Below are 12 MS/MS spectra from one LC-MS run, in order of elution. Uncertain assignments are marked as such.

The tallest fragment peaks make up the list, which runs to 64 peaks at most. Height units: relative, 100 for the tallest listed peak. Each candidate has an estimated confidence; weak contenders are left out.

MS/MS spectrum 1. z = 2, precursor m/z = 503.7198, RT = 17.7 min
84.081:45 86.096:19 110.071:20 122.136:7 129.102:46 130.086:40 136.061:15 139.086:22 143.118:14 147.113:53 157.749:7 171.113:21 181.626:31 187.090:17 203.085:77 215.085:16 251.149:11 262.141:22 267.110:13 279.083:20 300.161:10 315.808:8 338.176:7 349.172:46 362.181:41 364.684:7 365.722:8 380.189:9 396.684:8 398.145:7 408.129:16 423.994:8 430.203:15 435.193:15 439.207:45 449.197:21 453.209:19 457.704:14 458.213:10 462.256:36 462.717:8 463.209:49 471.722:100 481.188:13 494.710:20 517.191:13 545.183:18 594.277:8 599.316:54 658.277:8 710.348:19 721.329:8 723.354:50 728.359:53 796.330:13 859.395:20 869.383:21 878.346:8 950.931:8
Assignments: 471.722 (precursor-CH4SO++) | 599.316 (y5) | 147.113 (y1) | 728.359 (y6) | 349.172 (y3) | 129.102 (y1-H2O) | 84.081 (immonium K-NH3) | 130.086 (y1-NH3) | 462.256 (y4) | 262.141 (y2) | 279.083 (b2) | 494.710 (precursor-H2O++) | 859.395 (y7) | 110.071 (immonium H) | 710.348 (y6-H2O) | 86.096 (immonium L/I) | 453.209 (HLSD internal) | 545.183 (b4) | 215.085 (b2-CH4SO) | 408.129 (b3) | 430.203 (y7++) | 481.188 (b4-CH4SO) | 796.330 (b7-CH4SO) | 517.191 (a4) | 300.161 (y5++) | 658.277 (b5) | 364.684 (y6++)
Putative IDs:
1. M[Oxidation]MEHLSDK (confidence 99%)
Elemental formula: C40H67N11O15S2
Explained intensity: 56%
Bond coverage: 7 of 7
Measured neutral mass: 1005.425 Da

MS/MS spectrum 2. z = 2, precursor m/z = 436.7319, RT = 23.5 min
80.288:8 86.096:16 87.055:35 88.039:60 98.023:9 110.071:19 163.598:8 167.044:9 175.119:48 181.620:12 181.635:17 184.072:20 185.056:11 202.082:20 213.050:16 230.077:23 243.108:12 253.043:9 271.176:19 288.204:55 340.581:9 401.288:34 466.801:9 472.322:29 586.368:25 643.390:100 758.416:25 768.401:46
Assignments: 643.390 (y6) | 88.039 (immonium D) | 288.204 (y2) | 175.119 (y1) | 87.055 (a1) | 401.288 (y3) | 472.322 (y4) | 586.368 (y5) | 758.416 (y7) | 230.077 (b2) | 202.082 (a2) | 271.176 (y2-NH3) | 213.050 (b2-NH3) | 86.096 (immonium L/I) | 243.108 (GNA internal)
Putative IDs:
1. NDGNAILR (confidence 99%)
Elemental formula: C35H61N13O13
Explained intensity: 74%
Bond coverage: 7 of 7
Measured neutral mass: 871.449 Da

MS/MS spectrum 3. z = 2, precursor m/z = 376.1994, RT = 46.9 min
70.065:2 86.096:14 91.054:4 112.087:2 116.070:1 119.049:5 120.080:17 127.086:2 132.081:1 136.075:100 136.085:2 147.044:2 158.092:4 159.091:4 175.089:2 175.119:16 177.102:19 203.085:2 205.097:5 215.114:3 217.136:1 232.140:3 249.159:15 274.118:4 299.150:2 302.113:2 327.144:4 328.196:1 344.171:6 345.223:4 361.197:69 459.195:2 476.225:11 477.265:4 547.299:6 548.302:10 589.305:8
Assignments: 177.102 (a2) | 120.080 (immonium F) | 175.119 (y1) | 86.096 (immonium L/I) | 547.299 (y5) | 205.097 (b2) | 158.092 (y1-NH3) | 345.223 (y3) | 215.114 (y2-NH3) | 232.140 (y2) | 112.087 (immonium R-NH3) | 328.196 (y3-NH3)
Putative IDs:
1. GFAMIGR (confidence 75%)
Measured neutral mass: 750.384 Da

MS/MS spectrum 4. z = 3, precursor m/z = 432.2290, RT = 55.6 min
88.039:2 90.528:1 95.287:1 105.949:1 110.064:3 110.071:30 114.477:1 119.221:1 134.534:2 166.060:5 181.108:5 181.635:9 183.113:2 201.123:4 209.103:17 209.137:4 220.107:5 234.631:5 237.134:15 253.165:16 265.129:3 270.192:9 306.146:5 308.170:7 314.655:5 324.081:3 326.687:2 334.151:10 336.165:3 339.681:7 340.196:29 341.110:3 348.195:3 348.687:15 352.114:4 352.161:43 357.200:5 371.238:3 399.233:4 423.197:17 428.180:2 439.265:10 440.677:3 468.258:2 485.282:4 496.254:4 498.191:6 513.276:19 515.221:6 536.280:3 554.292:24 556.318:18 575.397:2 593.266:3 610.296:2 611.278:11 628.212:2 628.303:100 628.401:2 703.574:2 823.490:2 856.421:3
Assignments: 628.303 (b5) | 352.161 (DVH internal) | 110.071 (immonium H) | 340.196 (y3) | 554.292 (y5) | 513.276 (b4) | 423.197 (DVHA internal) | 209.103 (HA internal) | 253.165 (b2-NH3) | 237.134 (VH internal) | 611.278 (b5-NH3) | 439.265 (y4) | 270.192 (b2) | 308.170 (VHA internal) | 515.221 (REND internal) | 314.655 (b5++) | 181.108 (HA-CO internal) | 485.282 (a4) | 496.254 (b4-NH3) | 209.137 (VH-CO internal) | 399.233 (b3) | 371.238 (a3) | 856.421 (b7) | 536.280 (y5-H2O) | 610.296 (b5-H2O) | 88.039 (immonium D)
Putative IDs:
1. LRENDLDVHAL (confidence 99%)
Elemental formula: C55H91N17O19
Explained intensity: 73%
Bond coverage: 7 of 10
Measured neutral mass: 1293.665 Da

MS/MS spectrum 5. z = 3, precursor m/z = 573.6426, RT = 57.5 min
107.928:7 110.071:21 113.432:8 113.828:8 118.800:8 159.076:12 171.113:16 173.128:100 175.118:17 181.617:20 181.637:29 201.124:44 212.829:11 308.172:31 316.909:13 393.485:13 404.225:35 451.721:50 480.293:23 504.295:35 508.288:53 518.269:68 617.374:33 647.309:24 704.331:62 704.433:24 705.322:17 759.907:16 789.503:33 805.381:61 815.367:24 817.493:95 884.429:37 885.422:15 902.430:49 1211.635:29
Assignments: 173.128 (a2) | 817.493 (b8) | 518.269 (y5) | 704.331 (y7) | 805.381 (y8) | 508.288 (b5) | 451.721 (y9++) | 902.430 (y9) | 201.124 (b2) | 884.429 (y9-H2O) | 404.225 (y4) | 789.503 (a8) | 308.172 (IGH internal) | 1211.635 (y12) | 647.309 (y6) | 480.293 (a5) | 110.071 (immonium H) | 175.118 (y1) | 171.113 (IG internal) | 759.907 (y15++) | 159.076 (TG internal)
Putative IDs:
1. SLIGHPVLPTGENGATR (confidence 99%)
Elemental formula: C74H123N23O24
Explained intensity: 77%
Bond coverage: 9 of 16
Measured neutral mass: 1717.906 Da

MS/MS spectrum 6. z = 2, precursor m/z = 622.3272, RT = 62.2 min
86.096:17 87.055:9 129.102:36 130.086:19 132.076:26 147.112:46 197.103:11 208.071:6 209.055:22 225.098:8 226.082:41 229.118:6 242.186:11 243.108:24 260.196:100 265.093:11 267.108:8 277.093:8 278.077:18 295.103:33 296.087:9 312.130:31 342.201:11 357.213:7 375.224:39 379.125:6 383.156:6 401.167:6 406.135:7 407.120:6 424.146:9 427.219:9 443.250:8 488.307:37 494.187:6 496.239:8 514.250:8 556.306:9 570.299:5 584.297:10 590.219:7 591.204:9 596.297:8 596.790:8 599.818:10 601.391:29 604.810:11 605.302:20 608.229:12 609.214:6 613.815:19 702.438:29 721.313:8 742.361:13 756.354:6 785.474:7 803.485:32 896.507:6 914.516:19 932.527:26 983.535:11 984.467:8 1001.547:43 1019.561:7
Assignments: 260.196 (y2) | 147.112 (y1) | 1001.547 (y9) | 226.082 (b2-NH3) | 375.224 (y3) | 488.307 (y4) | 129.102 (y1-H2O) | 295.103 (b3-NH3) | 803.485 (y7) | 312.130 (b3) | 702.438 (y6) | 601.391 (y5) | 932.527 (y8) | 243.108 (b2) | 130.086 (y1-NH3) | 613.815 (precursor-NH3++) | 914.516 (y8-H2O) | 86.096 (immonium L/I) | 983.535 (y9-H2O) | 242.186 (y2-H2O) | 342.201 (LLD internal) | 424.146 (b4-NH3) | 556.306 (y10-H2O++) | 87.055 (a1) | 984.467 (b9) | 225.098 (b2-H2O) | 443.250 (TLLD internal) | 785.474 (y7-H2O) | 357.213 (y3-H2O) | 756.354 (b7) | 401.167 (S[Dehydrated]ETT internal) | 229.118 (LD internal)
Putative IDs:
1. NQS[Dehydrated]ETTLLDLK (confidence 85%)
2. NQSE[Dehydrated]TTLLDLK (confidence 5%)
Elemental formula: C53H90N14O20
Explained intensity: 70%
Bond coverage: 9 of 10
Measured neutral mass: 1242.640 Da

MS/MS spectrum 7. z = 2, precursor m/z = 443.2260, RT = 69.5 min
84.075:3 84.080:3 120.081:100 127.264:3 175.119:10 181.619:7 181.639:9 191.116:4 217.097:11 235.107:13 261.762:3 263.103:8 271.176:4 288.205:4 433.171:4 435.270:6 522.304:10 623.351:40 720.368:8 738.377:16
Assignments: 120.081 (immonium F) | 623.351 (y5) | 738.377 (y6) | 235.107 (a2) | 175.119 (y1) | 522.304 (y4) | 720.368 (y6-H2O) | 263.103 (b2) | 435.270 (y3) | 288.205 (y2) | 433.171 (b4-H2O) | 271.176 (y2-NH3)
Putative IDs:
1. FDTSFLR (confidence 99%)
Elemental formula: C41H60N10O12
Explained intensity: 83%
Bond coverage: 6 of 6
Measured neutral mass: 884.437 Da

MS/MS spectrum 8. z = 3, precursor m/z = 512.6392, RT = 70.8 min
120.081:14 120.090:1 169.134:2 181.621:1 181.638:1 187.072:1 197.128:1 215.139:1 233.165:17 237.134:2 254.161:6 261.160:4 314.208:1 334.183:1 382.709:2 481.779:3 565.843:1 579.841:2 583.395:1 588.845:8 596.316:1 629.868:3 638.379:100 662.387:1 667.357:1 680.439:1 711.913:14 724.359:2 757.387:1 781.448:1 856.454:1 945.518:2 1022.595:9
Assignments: 638.379 (y12++) | 233.165 (a2) | 711.913 (y13++) | 120.081 (immonium F) | 1022.595 (y10) | 254.161 (PR internal) | 261.160 (b2) | 629.868 (y12-NH3++) | 169.134 (PV-CO internal) | 680.439 (y6) | 583.395 (y5) | 197.128 (PV internal) | 314.208 (y3) | 596.316 (PRPTSG internal) | 781.448 (b7-H2O) | 856.454 (b8)
Putative IDs:
1. IFPRPTSGPLRPVV (confidence 90%)
Elemental formula: C72H118N20O17
Explained intensity: 85%
Bond coverage: 6 of 13
Measured neutral mass: 1534.896 Da

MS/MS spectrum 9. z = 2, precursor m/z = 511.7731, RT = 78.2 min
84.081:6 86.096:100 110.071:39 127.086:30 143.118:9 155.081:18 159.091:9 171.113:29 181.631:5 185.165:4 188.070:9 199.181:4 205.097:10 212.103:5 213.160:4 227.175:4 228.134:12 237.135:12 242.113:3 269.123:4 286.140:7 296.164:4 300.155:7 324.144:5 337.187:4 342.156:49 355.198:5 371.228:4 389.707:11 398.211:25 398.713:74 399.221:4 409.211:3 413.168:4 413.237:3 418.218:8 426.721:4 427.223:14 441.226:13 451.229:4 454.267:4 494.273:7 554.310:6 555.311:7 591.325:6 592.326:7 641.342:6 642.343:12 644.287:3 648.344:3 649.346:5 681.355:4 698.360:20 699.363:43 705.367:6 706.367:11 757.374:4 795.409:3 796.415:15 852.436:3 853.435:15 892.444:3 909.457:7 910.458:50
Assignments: 86.096 (immonium L/I) | 342.156 (y2) | 110.071 (immonium H) | 127.086 (GP-CO internal) | 171.113 (b2) | 398.211 (y7++) | 698.360 (y6) | 155.081 (GP internal) | 441.226 (y3) | 237.135 (VH internal) | 228.134 (b3) | 205.097 (y1) | 143.118 (a2) | 159.091 (immonium W) | 909.457 (y9) | 591.325 (PGSIVH internal) | 641.342 (y5) | 554.310 (y4) | 212.103 (GGP internal) | 355.198 (PGSI internal) | 324.144 (y2-H2O) | 454.267 (PGSIV internal) | 213.160 (IV internal) | 451.229 (b6-H2O) | 185.165 (IV-CO internal) | 269.123 (GGPG internal) | 426.721 (y8++) | 852.436 (y8) | 795.409 (y7) | 242.113 (PGS internal)
Putative IDs:
1. LGGPGSIVHW (confidence 99%)
Elemental formula: C48H71N13O12
Explained intensity: 55%
Bond coverage: 9 of 9
Measured neutral mass: 1021.532 Da

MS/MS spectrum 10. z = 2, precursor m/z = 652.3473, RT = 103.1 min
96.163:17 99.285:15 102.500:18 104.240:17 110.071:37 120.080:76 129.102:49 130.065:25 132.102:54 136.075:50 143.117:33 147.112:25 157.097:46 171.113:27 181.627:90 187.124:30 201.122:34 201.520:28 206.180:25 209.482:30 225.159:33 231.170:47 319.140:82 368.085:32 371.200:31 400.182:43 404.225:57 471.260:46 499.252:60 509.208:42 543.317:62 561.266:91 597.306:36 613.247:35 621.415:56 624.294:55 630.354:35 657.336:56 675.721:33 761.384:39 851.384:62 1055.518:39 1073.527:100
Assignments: 1073.527 (b11) | 561.266 (b5) | 319.140 (b3) | 120.080 (immonium F) | 543.317 (y6) | 132.102 (y1) | 231.170 (y2) | 761.384 (b7) | 1055.518 (b11-H2O)
Putative IDs:
1. FGNIEISPSAGVL (confidence 99%)
Elemental formula: C59H94N14O19
Explained intensity: 31%
Bond coverage: 5 of 12
Measured neutral mass: 1302.680 Da

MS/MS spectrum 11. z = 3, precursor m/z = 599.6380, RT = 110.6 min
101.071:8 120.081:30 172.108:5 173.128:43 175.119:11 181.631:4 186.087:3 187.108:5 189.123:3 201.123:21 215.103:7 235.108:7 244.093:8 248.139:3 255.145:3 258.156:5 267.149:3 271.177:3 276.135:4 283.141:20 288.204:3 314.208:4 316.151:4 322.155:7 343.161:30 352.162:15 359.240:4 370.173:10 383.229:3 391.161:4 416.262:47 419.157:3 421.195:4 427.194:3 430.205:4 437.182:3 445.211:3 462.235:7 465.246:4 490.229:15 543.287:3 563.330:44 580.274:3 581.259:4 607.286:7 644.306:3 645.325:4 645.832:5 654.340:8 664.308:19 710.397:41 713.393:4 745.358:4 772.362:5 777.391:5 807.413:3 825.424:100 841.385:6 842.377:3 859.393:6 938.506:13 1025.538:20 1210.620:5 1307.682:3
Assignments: 825.424 (y7) | 416.262 (y4) | 563.330 (y5) | 173.128 (SI-CO internal) | 710.397 (y6) | 120.081 (immonium F) | 343.161 (b3) | 201.123 (SI internal) | 283.141 (PGQ internal) | 1025.538 (y9) | 490.229 (b4) | 938.506 (y8) | 175.119 (y1) | 370.173 (PGQS internal) | 244.093 (DQ internal) | 654.340 (y12++) | 101.071 (immonium Q) | 215.103 (b2) | 462.235 (a4) | 859.393 (b8) | 841.385 (b8-H2O) | 1210.620 (y11) | 772.362 (b7) | 187.108 (a2) | 645.832 (y12-NH3++) | 316.151 (SID internal) | 430.205 (QFPG internal) | 359.240 (y3) | 391.161 (DQF internal) | 276.135 (QF internal) | 248.139 (QF-CO internal) | 807.413 (y7-H2O) | 186.087 (GQ internal) | 271.177 (y2-NH3) | 1307.682 (y12) | 644.306 (b6) | 288.204 (y2)
Putative IDs:
1. VDQFPGQSIDFFGALR (confidence 99%)
Elemental formula: C83H121N21O24
Explained intensity: 81%
Bond coverage: 14 of 15
Measured neutral mass: 1795.892 Da

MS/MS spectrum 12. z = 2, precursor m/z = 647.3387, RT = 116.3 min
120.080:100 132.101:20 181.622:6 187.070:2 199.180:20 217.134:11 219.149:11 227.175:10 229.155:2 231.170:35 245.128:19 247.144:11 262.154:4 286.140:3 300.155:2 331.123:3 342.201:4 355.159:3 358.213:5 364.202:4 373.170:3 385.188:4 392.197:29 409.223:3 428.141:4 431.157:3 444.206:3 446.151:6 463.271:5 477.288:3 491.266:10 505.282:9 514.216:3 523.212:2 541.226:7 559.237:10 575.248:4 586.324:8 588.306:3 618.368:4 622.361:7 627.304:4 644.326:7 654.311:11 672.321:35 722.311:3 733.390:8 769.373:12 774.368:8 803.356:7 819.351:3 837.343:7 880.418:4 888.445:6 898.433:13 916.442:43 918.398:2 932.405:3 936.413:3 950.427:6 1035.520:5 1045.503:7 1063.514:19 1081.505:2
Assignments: 120.080 (immonium F) | 916.442 (b9) | 231.170 (y2) | 672.321 (b7) | 392.197 (PFF internal) | 199.180 (a2) | 132.101 (y1) | 245.128 (PF internal) | 1063.514 (b10) | 898.433 (b9-H2O) | 769.373 (b8) | 247.144 (FV internal) | 654.311 (b7-H2O) | 217.134 (PF-CO internal) | 219.149 (FV-CO internal) | 491.266 (PFFV internal) | 227.175 (b2) | 733.390 (y6-H2O) | 1045.503 (b10-H2O) | 644.326 (a7) | 622.361 (y5) | 888.445 (a9) | 1035.520 (a10) | 342.201 (b3) | 286.140 (LDG internal) | 373.170 (LDGS internal) | 331.123 (GSGE internal) | 187.070 (GE internal)
Putative IDs:
1. LLDGSGEPFFVL (confidence 99%)
Elemental formula: C62H92N12O18
Explained intensity: 74%
Bond coverage: 7 of 11
Measured neutral mass: 1292.663 Da

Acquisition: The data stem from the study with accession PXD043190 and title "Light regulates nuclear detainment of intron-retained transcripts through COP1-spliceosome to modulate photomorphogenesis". The analysed material came from Arabidopsis thaliana. The study asks how light and the E3 ligase COP1 control intron retention and nuclear detainment of intron-retained transcripts through the spliceosome during Arabidopsis seedling photomorphogenesis. For this proteomics part, tagged dominant cop1-6 suppressor proteins (DCS1–DCS6) were immunoprecipitated from overexpression lines, and co-purified proteins were identified to define the DCS interactomes and their links to the spliceosome. Sample conditions: genotype: DCS2 overexpression (YFP tag); treatment: immunoprecipitation bait DCS2 (YFP tag). Peptides were generated by digestion with trypsin. Measured on Orbitrap Fusion (HCD).